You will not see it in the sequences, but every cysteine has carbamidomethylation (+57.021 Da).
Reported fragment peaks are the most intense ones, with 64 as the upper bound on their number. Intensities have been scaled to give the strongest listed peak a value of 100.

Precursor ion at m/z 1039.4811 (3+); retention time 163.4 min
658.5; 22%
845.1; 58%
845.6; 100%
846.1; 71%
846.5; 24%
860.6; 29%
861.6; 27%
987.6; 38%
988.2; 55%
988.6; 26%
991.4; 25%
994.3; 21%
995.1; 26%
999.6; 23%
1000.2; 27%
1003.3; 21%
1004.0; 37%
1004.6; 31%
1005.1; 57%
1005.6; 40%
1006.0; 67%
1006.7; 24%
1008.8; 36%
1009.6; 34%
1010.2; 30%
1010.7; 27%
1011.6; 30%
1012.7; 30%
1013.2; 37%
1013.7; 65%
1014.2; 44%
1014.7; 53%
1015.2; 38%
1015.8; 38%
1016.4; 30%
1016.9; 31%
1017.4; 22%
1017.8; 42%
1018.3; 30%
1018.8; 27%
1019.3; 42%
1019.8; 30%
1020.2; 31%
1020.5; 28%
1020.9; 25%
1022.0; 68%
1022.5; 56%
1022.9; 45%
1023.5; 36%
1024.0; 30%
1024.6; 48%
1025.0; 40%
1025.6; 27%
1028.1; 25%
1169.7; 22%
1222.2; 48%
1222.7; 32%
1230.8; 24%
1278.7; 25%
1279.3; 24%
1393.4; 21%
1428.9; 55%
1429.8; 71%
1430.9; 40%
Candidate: FWEVISDEHGIDPTGTYHGDSDLQLER 45%
Neutral mass: 3115.421 Da
Fragment assignments:
658.5; 22% = y5
845.1; 58% = y15++
845.6; 100% = ?
846.1; 71% = ?
846.5; 24% = ?
860.6; 29% = y7
861.6; 27% = ?
987.6; 38% = y18++
988.2; 55% = ?
988.6; 26% = ?
991.4; 25% = ?
994.3; 21% = ?
995.1; 26% = ?
999.6; 23% = ?
1000.2; 27% = ?
1003.3; 21% = ?
1004.0; 37% = ?
1004.6; 31% = ?
1005.1; 57% = ?
1005.6; 40% = ?
1006.0; 67% = ?
1006.7; 24% = ?
1008.8; 36% = ?
1009.6; 34% = ?
1010.2; 30% = ?
1010.7; 27% = ?
1011.6; 30% = ?
1012.7; 30% = ?
1013.2; 37% = ?
1013.7; 65% = ?
1014.2; 44% = ?
1014.7; 53% = ?
1015.2; 38% = ?
1015.8; 38% = ?
1016.4; 30% = ?
1016.9; 31% = ?
1017.4; 22% = ?
1017.8; 42% = ?
1018.3; 30% = ?
1018.8; 27% = ?
1019.3; 42% = ?
1019.8; 30% = ?
1020.2; 31% = ?
1020.5; 28% = ?
1020.9; 25% = ?
1022.0; 68% = ?
1022.5; 56% = ?
1022.9; 45% = ?
1023.5; 36% = ?
1024.0; 30% = ?
1024.6; 48% = ?
1025.0; 40% = ?
1025.6; 27% = ?
1028.1; 25% = ?
1169.7; 22% = y10
1222.2; 48% = ?
1222.7; 32% = ?
1230.8; 24% = ?
1278.7; 25% = ?
1279.3; 24% = ?
1393.4; 21% = ?
1428.9; 55% = ?
1429.8; 71% = ?
1430.9; 40% = ?

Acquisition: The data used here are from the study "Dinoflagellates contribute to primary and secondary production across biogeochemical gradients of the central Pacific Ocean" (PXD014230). Sample conditions: organism: marine plankton community; material: particulate biomass on filter; setting: 300 m depth; station: 5. The peptides result from digestion with trypsin. Recorded on Orbitrap Fusion. The fragment scans are low resolution (about ±0.5 m/z).